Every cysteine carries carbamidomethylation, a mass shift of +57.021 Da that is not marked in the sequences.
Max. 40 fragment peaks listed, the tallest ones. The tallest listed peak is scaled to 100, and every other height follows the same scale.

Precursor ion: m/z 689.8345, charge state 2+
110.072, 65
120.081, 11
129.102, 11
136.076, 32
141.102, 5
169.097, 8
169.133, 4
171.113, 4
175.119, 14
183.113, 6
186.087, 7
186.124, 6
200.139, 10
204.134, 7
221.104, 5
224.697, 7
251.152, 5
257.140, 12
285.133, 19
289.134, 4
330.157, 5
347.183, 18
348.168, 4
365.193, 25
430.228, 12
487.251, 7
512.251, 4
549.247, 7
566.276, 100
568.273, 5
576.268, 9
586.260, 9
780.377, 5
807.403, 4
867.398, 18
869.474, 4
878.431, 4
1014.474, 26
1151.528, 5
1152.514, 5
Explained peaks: y1+ +R = 175.119, y4+ +PYM = 566.276, y6+ +VD = 780.377, y7+ +S = 867.398, y8+ +F = 1014.474, y9+ +H = 1151.528, y9++ = 576.268, b3+ +NLH = 365.193, y2-NH3+ = 289.134, y4-NH3+ = 549.247, b3-H2O+ = 347.183, b3-NH3+ = 348.168, a2+ = 200.139, int(LH) = 251.152, int(HF-CO) = 257.140, int(HF) = 285.133, imm H = 110.072, imm F = 120.081, imm Y = 136.076
Best match: NLHFSVDPYMR
Confidence: 99%
Mods: none | Precursor error: +3.3 ppm | Intensity explained: 75% | Cleavages seen: 6 of 10 | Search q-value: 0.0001 | Measured neutral mass: 1377.654 Da | Residues whose order the peaks leave open: N1-L2, V6-D7, P8-M10

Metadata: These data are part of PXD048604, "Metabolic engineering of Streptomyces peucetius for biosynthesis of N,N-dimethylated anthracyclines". The sample was prepared from Streptomyces peucetius subsp. caesius. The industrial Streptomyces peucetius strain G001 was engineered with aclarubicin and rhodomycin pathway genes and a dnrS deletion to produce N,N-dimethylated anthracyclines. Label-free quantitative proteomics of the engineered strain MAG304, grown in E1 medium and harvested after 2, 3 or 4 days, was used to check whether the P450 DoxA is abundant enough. Peptides were produced with trypsin as the protease. Spectra were acquired by HCD fragmentation; the instrument was Q Exactive HF.